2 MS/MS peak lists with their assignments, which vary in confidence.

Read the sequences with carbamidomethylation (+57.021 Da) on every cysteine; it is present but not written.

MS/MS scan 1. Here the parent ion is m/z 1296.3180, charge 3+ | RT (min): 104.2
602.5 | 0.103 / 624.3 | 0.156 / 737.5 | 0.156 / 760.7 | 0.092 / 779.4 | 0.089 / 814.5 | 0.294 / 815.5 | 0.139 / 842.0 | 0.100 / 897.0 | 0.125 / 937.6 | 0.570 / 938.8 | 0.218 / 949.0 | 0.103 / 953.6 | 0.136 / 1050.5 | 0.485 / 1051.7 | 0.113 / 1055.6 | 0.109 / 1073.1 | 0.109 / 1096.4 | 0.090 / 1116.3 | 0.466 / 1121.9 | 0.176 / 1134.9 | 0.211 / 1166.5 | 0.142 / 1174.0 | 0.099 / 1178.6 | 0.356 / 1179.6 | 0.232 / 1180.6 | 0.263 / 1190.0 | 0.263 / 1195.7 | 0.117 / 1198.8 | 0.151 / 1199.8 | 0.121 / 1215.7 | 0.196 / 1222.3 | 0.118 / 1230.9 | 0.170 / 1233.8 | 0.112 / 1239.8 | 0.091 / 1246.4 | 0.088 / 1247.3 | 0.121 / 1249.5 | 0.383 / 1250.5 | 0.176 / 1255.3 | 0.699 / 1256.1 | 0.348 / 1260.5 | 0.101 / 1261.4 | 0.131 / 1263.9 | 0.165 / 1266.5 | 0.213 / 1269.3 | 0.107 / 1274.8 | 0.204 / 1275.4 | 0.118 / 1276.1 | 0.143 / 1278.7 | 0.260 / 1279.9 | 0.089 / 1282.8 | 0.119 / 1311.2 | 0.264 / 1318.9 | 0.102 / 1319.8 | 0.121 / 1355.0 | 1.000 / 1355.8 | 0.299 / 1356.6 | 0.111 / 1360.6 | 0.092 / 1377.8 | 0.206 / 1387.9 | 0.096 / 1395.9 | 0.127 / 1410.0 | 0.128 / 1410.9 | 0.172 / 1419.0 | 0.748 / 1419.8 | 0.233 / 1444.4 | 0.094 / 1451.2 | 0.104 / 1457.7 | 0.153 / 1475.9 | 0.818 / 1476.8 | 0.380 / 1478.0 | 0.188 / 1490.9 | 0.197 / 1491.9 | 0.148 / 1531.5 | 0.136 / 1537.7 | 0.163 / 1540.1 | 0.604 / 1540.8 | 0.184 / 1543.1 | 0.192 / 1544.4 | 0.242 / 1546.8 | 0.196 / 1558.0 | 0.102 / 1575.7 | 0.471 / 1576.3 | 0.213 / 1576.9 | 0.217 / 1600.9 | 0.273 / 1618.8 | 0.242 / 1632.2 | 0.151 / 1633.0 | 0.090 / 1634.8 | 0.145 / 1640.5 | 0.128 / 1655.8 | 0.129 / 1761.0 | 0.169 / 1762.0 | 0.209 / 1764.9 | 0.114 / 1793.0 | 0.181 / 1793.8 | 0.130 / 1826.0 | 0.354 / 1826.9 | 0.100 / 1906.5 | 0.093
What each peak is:
602.5 → y6
814.5 → y8 +PD
1215.7 → y12
1793.0 → y17
897.0 → y17 2+
953.6 → y18 2+ +I
1134.9 → y21 2+ +YAQ
1198.8 → y22 2+ +Q
1255.3 → y23 2+ +I
1355.0 → y25 2+ +AQ
1419.0 → y26 2+ +Q
1540.1 → y28 2+ +EL
1575.7 → y29 2+ +A
1632.2 → y30 2+ +I
1761.0 → y32 2+ +EE
624.3 → b5
737.5 → b6 +I
937.6 → b8 +AE
1050.5 → b9 +L
1178.6 → b10 +Q
1249.5 → b11 +A
1490.9 → b13 +QI
1618.8 → b14 +Q
1278.7 → b22 2+
1360.6 → b12-NH3
815.5 → y8 isotope
1051.7 → b9 isotope
1179.6 → b10 isotope
1250.5 → b11 isotope
1491.9 → b13 isotope
1793.8 → y17 isotope
Peptide candidates:
1) VHEEEIAELQAQIQYAQISVEM[+15.9949]DVSSKPDLSAALK via the M+1 peak, toss-up
2) VHEEEIAELQAQIQYAQ[+0.9840]ISVEM[+15.9949]DVSSKPDLSAALK, long shot
Deamidation and a 13C precursor both add about 1 Da.
Precursor neutral mass: 3885.932 Da (M+1 peak)

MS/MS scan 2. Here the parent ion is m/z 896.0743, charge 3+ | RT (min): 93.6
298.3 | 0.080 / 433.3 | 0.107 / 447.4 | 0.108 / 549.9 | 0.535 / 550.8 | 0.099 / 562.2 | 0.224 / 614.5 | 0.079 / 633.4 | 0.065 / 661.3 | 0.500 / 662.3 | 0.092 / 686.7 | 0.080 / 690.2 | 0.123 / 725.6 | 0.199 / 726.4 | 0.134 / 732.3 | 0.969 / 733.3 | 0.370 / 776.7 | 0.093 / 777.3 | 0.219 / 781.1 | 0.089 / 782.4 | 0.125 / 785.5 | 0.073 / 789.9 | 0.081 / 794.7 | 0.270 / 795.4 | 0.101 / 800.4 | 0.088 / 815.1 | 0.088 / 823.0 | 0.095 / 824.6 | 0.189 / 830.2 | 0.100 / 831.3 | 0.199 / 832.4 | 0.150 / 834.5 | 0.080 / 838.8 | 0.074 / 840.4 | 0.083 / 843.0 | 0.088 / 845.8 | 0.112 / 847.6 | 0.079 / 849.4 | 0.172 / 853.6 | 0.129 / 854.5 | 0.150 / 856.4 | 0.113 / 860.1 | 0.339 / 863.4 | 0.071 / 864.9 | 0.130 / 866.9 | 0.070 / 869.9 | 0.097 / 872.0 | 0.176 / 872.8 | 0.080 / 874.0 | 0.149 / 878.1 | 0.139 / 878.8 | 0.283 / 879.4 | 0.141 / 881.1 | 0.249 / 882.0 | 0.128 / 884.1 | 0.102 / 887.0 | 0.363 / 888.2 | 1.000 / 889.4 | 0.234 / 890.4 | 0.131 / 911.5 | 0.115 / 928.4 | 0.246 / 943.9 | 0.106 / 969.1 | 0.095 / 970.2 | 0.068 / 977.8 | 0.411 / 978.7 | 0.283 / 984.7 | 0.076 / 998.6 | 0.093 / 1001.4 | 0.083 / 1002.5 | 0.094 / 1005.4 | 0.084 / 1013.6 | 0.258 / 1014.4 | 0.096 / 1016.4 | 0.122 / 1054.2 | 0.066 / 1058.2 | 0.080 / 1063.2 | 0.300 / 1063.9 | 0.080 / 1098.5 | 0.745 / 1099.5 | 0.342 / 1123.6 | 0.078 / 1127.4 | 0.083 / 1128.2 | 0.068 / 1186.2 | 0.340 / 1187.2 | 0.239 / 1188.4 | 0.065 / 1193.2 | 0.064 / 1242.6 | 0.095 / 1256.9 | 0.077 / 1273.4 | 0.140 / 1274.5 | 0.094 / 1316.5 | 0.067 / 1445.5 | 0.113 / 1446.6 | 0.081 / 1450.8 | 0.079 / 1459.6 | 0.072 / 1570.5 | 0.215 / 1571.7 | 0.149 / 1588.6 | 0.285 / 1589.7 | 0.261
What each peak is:
433.3 → y3 +EER
562.2 → y4 +E
661.3 → y5 +V
732.3 → y6 +A
831.3 → y7 +V
888.2 → y8 +G
1001.4 → y9 +I
1098.5 → y10 +P
549.9 → y10 2+
614.5 → y11 2+ +E
815.1 → y14 2+ +EEE[+14.0157]
879.4 → y15 2+ +E
943.9 → y16 2+ +E
1186.2 → y20 2+
1242.6 → y21 2+ +I
800.4 → b7
1058.2 → b9 +EE
1316.5 → b11 +EE
1459.6 → b12 +E[+14.0157]
1588.6 → b13 +E
794.7 → b13 2+
928.4 → b16 2+ +PIG
977.8 → b17 2+ +V
1013.6 → b18 2+ +A
1063.2 → b19 2+ +V
1127.4 → b20 2+ +E
1570.5 → b13-H2O
834.5 → b14-H2O 2+
969.1 → b17-H2O 2+
1054.2 → b19-H2O 2+
662.3 → y5 isotope
733.3 → y6 isotope
889.4 → y8 isotope
1099.5 → y10 isotope
1571.7 → b13-H2O isotope
1589.7 → b13 isotope
Peptide candidates:
1) TTIPEEEEEEEE[+14.0157]EPIGVAVEEER, toss-up
2) TTIPEEEEEEEEE[+14.0157]PIGVAVEEER, long shot
3) TTIPEEEEEEE[+14.0157]EEPIGVAVEEER, long shot
4) TTIPEEEEEE[+14.0157]EEEPIGVAVEEER, long shot
Too few site-determining ions to place the modification firmly.
Precursor neutral mass: 2685.201 Da

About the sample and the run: This one is from Mus musculus. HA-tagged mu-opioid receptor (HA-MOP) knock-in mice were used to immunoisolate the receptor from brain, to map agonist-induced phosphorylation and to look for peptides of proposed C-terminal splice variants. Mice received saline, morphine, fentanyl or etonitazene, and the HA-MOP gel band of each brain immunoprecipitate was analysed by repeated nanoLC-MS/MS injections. Brain lysate HA immunoprecipitation, reduction/alkylation, SDS-PAGE, in-gel trypsin digestion of HA-MOP band; nanoLC (Ultimate 3000) on LTQ Orbitrap Velos with decision-tree CID/ETD, 3-4 technical replicate injections. Sample details: material: brain HA immunoprecipitate, HA-MOP gel band; genotype: HA-MOP knock-in (HA-tagged Oprm1); treatment: morphine; dose: 30 mg/kg i.p; time: 30 min; extract: anti-HA immunoprecipitation, in-gel tryptic digest. The sample was digested using trypsin. Spectra were acquired by CID fragmentation; the instrument was LTQ Orbitrap Velos. Low-resolution MS/MS; allow 0.5 m/z on fragment masses.